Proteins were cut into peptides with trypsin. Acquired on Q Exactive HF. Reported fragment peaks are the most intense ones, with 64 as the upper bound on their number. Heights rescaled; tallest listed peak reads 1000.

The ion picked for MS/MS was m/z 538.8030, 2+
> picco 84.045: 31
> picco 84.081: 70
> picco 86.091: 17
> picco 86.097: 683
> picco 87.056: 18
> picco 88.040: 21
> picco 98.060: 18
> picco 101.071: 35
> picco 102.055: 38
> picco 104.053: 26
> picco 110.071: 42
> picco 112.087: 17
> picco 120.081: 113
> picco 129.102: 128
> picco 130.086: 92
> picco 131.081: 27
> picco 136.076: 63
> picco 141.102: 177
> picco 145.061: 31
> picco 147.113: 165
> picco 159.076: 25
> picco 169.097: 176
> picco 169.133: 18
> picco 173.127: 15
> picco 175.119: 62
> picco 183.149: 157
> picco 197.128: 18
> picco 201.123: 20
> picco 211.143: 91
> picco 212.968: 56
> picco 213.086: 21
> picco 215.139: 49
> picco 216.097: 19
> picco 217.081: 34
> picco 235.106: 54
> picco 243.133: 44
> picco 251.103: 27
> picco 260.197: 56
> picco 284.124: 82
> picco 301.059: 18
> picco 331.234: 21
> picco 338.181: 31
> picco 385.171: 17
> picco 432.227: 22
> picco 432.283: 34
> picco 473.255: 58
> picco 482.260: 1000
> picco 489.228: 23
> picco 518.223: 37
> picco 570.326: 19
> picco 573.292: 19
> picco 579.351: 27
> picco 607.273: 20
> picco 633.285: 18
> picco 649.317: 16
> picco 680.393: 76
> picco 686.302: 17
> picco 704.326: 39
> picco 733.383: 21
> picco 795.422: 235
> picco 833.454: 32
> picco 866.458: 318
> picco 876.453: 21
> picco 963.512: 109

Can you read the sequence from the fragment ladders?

With m/z 538.8030 and charge 2+, the precursor has a neutral mass of 1075.591 Da.

y ladder, starting at 19.018 for water plus a proton, read from the C-terminus:
y1 147.113: +128.095 = K
y2 260.197: +113.084 = L/I
y3 331.234: +71.037 = A
y4 432.283: +101.049 = T
y5 579.351: +147.068 = F
y6 680.393: +101.042 = T
y7 795.422: +115.029 = D
y8 866.458: +71.036 = A
y9 963.512: +97.054 = P
From the final y ion to the full peptide (MH+): 113.09 = L/I

The peptide that matches is IPADTFTALK, with a calculated mass of 1075.591 Da. The masses do not tell L from I, so that choice is not read from the ladders.

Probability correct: 0.99
Ion assignments:
84.081  imm K-17
86.097  imm L/I
88.040  imm D
120.081  imm F
129.102  y1-18
130.086  y1-17
141.102  int(PA-28)
147.113  y1
169.097  int(PA)
183.149  a2
211.143  b2
217.081  int(DT)
260.197  y2
284.124  int(PAD)
331.234  y3
385.171  int(PADT)
432.283  y4
473.255  y9-18(2+)
482.260  y9(2+)
579.351  y5
633.285  int(PADTFT)
680.393  y6
795.422  y7
866.458  y8
963.512  y9